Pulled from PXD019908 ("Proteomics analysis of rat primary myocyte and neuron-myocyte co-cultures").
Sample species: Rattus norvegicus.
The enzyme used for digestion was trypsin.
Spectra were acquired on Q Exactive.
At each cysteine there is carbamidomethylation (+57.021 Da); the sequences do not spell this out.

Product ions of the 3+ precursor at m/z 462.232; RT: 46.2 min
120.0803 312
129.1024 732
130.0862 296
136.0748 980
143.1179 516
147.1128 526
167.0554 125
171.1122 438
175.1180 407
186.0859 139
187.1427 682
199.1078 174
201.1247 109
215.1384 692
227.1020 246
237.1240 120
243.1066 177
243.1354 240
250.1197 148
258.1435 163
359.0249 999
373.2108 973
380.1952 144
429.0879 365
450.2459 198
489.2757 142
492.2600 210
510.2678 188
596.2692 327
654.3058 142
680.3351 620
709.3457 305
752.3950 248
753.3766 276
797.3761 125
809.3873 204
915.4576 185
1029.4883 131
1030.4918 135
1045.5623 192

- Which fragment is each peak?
  y1 = 147.1128, y3 = 373.2108, y4 = 510.2678, y6 = 752.3950, y7 = 915.4576, b2 = 171.1122, y1-H2O = 129.1024, y1-NH3 = 130.0862, y2-H2O = 258.1435, y4-H2O = 492.2600, a2 = 143.1179, internal-GGQ = 243.1066, internal-ELH = 380.1952, Imm-Y = 136.0748

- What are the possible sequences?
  {"LGGQNYELHPEK": 0.99}

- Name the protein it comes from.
  Cathepsin D (Ctsd, P24268), residues 337 to 348.

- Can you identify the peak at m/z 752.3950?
  m/z 752.3950, ion y6, the last 6 residues (ELHPEK), charge 1+.

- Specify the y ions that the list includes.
  y1, y3, y4, y6 and y7.

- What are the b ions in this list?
  b2.